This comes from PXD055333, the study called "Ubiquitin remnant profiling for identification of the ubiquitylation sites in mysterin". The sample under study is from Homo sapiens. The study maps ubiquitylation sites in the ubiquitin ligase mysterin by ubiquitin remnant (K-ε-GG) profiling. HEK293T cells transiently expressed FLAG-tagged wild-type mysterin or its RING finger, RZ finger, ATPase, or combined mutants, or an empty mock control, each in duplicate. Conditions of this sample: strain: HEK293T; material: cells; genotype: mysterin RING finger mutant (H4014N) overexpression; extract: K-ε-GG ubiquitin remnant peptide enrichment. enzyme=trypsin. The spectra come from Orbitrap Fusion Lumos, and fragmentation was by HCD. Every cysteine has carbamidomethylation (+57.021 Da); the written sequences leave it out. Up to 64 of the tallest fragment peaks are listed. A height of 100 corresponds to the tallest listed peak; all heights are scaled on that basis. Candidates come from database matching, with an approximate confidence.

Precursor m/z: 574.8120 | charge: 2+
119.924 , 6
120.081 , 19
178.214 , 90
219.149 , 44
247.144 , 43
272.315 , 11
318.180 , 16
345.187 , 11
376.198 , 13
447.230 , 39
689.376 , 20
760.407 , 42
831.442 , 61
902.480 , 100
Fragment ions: 902.480 y8, 831.442 y7, 219.149 a2, 247.144 b2, 760.407 y6, 447.230 y4, 689.376 y5, 120.081 immonium F, 318.180 b3, 376.198 y3, 345.187 y5++
Interpretation: VFAAAK[+114.0429]ASNR
Match confidence: high
Competing matches: n/a
Elemental formula: C49H81N17O15 | Backbone bonds with an ion: 6 of 9 | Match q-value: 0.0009 | From protein: E3 ubiquitin-protein ligase RNF213 (RNF213, Q63HN8) | Neutral mass: 1147.609 Da | Cleavage: one end was not made by the enzyme